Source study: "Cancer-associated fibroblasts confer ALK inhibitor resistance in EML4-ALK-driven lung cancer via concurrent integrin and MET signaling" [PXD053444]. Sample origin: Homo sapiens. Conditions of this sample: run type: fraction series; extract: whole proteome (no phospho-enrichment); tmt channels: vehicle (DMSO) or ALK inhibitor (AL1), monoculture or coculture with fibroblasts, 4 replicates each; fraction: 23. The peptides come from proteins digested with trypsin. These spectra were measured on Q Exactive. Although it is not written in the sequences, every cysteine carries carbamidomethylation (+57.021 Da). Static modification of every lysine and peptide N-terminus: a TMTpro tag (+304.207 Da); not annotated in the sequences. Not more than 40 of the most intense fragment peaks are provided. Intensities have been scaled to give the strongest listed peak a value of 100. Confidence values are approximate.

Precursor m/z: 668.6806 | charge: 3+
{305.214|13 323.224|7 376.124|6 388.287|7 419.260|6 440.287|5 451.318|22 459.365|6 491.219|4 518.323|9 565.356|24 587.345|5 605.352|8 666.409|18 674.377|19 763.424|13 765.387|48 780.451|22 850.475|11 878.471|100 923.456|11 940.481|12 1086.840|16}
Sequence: NVSCLWCNTNK
Confidence: 0.99
PTMs: only the fixed ones | Chemical formula: C73[13C]14H140N20[15N]4O25S2 | Error: -0.7 ppm | Bonds covered: 10 of 10 | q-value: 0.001 | From protein: Pituitary tumor-transforming gene 1 protein-interacting protein (PTTG1IP, P53801) | Location: 54-64 | Taxon: Homo sapiens | Measured neutral mass: 2003.020 Da
Annotated peaks: whole tag (305.214); b(1) (419.260); y(1) (451.318); b(2) (518.323); y(2) (565.356); b(3)-H2O (587.345); b(3) (605.352); y(3) (666.409); y(4)-NH3 (763.424); b(4) (765.387); y(4) (780.451); a(5) (850.475); b(5) (878.471); y(5)-NH3 (923.456); y(5) (940.481)